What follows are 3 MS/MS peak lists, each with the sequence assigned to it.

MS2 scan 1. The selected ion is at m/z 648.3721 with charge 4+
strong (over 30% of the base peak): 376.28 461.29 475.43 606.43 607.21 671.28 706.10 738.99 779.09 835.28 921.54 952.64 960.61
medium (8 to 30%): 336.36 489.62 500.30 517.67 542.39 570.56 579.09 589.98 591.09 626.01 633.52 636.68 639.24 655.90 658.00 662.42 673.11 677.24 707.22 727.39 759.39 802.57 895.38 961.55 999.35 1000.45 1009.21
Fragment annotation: [(376.28, "y1 +K[+229.1629]"), (606.43, "y3 +DD"), (677.24, "y4 +A"), (921.54, "y6 +PF"), (461.29, "y6++"), (835.28, "y12++"), (960.61, "y15++ +PPG"), (570.56, "b3 +[+229.1629]-IQV"), (671.28, "b4 +T"), (655.90, "b10++"), (779.09, "b12++ +VF"), (542.39, "a3")]
Likeliest peptide: [+229.1629]-IQVTPPGFQLVFLPFADDK[+229.1629]
Certainty: high, 99%

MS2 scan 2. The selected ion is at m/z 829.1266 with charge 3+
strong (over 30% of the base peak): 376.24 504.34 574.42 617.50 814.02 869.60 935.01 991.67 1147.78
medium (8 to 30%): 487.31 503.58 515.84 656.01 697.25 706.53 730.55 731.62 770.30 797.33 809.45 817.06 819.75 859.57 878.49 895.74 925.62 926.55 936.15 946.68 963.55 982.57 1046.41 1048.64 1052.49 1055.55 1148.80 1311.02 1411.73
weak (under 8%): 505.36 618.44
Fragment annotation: [(376.24, "y1 +K[+229.1629]"), (504.34, "y2 +Q"), (617.50, "y3 +L"), (730.55, "y4 +I"), (859.57, "y5 +E"), (946.68, "y6 +S"), (1048.64, "b8"), (1147.78, "b9 +V"), (574.42, "b9++"), (656.01, "b10++ +Y"), (1411.73, "b11 +T"), (706.53, "b11++"), (770.30, "b12++ +Q"), (814.02, "b13++ +S"), (991.67, "b16++ +EIL"), (487.31, "y2-NH3"), (819.75, "y12-H2O++"), (925.62, "y14-H2O++"), (982.57, "b16-H2O++"), (935.01, "b15++ or y14++"), (505.36, "y2 M+1"), (1148.80, "b9 M+1")]
Likeliest peptide: [+229.1629]-ETTGIVSMVYTQSEILQK[+229.1629]
Certainty: high, 99%

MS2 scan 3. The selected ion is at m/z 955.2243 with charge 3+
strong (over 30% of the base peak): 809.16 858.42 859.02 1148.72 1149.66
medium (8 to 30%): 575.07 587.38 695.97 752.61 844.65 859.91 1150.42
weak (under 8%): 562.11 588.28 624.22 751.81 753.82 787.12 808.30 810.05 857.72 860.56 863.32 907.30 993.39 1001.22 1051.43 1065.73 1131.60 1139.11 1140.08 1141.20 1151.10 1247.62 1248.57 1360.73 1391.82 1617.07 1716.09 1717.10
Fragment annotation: [(587.38, "y3 +PNK[+229.1629]"), (863.32, "y5 +FE"), (1051.43, "y7 +ST"), (1148.72, "y8 +P"), (575.07, "y8++"), (1247.62, "y9 +V"), (624.22, "y9++"), (1360.73, "y10 +L"), (695.97, "b8++"), (752.61, "b9++ +I"), (1617.07, "b10 +L"), (809.16, "b10++"), (1716.09, "b11 +V"), (859.02, "b11++"), (907.30, "b12++ +P"), (1001.22, "b14++ +ST"), (1139.11, "b16++ +FE"), (1131.60, "y8-NH3"), (588.28, "y3 M+1"), (1149.66, "y8 M+1"), (1248.57, "y9 M+1"), (1717.10, "b11 M+1")]
Likeliest peptide: [+229.1629]-FK[+229.1629]LPPGEYILVPSTFEPNK[+229.1629]
Certainty: fairly high, 90%

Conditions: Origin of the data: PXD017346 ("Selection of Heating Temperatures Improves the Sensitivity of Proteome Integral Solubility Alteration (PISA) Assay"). The analysed material came from Homo sapiens. Experimental condition: material: cell line lysate. The proteins were cleaved with trypsin. Instrument: Orbitrap Fusion (fragmentation by CID). Fragment masses are of low resolution, good to about 0.5 m/z.